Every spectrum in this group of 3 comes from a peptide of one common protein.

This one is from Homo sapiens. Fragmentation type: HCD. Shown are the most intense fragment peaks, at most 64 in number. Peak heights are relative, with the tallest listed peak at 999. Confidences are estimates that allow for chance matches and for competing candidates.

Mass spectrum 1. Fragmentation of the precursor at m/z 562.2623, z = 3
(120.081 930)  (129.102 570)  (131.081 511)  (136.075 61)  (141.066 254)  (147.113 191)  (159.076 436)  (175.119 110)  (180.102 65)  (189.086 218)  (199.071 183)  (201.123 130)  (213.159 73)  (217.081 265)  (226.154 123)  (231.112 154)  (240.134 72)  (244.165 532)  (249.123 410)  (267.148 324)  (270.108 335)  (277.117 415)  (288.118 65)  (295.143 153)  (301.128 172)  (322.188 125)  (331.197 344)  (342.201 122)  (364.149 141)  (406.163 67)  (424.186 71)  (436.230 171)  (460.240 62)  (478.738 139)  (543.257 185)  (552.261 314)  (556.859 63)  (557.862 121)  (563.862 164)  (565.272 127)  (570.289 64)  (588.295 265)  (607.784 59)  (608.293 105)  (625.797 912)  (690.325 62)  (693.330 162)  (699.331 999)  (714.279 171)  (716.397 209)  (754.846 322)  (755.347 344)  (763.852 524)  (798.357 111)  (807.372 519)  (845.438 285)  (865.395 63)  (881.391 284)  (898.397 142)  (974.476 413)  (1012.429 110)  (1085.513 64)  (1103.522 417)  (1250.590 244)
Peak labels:
147.113	y1 +K
244.165	y2 +P
331.197	y3 +S
460.240	y4 +E
588.295	y5 +Q
716.397	y6 +K
845.438	y7 +E
974.476	y8 +E
1103.522	y9 +E
552.261	y9^2
1250.590	y10 +F
625.797	y10^2
699.331	y11^2 +F
763.852	y12^2 +E
807.372	y13^2 +S
159.076	b2 +AS
288.118	b3 +E
129.102	y1-H2O
226.154	y2-H2O
570.289	y5-H2O
478.738	y8-H2O^2
1085.513	y9-H2O
543.257	y9-H2O^2
690.325	y11-H2O^2
754.846	y12-H2O^2
755.347	y12-NH3^2
798.357	y13-H2O^2
141.066	b2-H2O
270.108	b3-H2O
131.081	a2
189.086	SE-CO internal
199.071	SE-H2O internal
217.081	SE internal
249.123	EF-CO internal
267.148	FF-CO internal
277.117	EF internal
295.143	FF internal
364.149	SEF internal
406.163	FEE internal
424.186	EFF internal
120.081	immonium F
Suggested sequence: ASEFFEEEKQESPK (99%)

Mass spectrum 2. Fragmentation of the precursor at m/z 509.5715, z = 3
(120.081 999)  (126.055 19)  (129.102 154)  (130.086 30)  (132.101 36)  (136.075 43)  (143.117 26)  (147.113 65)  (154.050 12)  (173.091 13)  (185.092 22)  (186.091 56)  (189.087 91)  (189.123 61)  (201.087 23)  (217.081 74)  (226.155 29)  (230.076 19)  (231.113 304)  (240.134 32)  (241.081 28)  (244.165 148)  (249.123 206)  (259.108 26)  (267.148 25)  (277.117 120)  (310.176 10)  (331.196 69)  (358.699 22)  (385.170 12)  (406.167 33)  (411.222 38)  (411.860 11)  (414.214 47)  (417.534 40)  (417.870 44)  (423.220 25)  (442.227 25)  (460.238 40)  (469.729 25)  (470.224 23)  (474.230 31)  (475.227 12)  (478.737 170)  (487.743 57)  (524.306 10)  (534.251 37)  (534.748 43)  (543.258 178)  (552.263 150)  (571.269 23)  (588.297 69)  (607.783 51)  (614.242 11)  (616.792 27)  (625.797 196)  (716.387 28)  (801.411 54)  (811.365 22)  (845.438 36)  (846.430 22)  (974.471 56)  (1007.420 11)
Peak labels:
147.113	y1 +K
244.165	y2 +P
331.196	y3 +S
460.238	y4 +E
588.297	y5 +Q
716.387	y6 +K
358.699	y6^2
845.438	y7 +E
423.220	y7^2
974.471	y8 +E
487.743	y8^2
552.263	y9^2 +E
625.797	y10^2 +F
417.534	y10^3
277.117	b2 +EF
129.102	y1-H2O
130.086	y1-NH3
226.155	y2-H2O
442.227	y4-H2O
571.269	y5-NH3
414.214	y7-H2O^2
478.737	y8-H2O^2
543.258	y9-H2O^2
616.792	y10-H2O^2
259.108	b2-H2O
249.123	a2
185.092	SP internal
189.087	ES-CO internal
217.081	ES internal
120.081	immonium F
417.870	y10^3 13C
Suggested sequence: EFFEEEKQESPK (99%)

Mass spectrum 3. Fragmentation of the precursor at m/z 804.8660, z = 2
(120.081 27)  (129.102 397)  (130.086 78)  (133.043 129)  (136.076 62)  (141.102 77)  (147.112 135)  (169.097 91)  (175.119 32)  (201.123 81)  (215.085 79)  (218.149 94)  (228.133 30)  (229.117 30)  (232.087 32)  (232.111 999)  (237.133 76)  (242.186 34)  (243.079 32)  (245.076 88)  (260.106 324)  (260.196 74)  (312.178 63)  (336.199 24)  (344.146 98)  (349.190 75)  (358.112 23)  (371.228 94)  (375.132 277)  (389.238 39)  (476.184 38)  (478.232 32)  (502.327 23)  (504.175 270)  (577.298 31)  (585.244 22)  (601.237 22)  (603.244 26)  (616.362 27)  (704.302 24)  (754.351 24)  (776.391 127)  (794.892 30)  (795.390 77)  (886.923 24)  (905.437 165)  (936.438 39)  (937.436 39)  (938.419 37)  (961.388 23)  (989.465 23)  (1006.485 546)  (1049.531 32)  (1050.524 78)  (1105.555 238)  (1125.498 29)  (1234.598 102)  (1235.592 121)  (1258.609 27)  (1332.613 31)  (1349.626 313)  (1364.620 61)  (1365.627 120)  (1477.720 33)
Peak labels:
147.112	y1 +K
260.196	y2 +L
389.238	y3 +E
502.327	y4 +L
616.362	y5 +N
776.391	y6 +C(+57.02)
905.437	y7 +E
1006.485	y8 +T
1105.555	y9 +V
1234.598	y10 +E
1349.626	y11 +D
260.106	b2 +C(+57.02)V
375.132	b3 +D
504.175	b4 +E
603.244	b5 +V
129.102	y1-H2O
130.086	y1-NH3
242.186	y2-H2O
371.228	y3-H2O
989.465	y8-NH3
133.043	a1
232.111	a2
201.123	VT internal
228.133	NL internal
229.117	EV internal
245.076	DE internal
344.146	VDE internal
1235.592	y10 13C
Suggested sequence: C(+57.02)VDEVTEC(+57.02)NLELK (99%)

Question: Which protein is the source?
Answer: PHD finger protein 3 (PHF3, Q92576).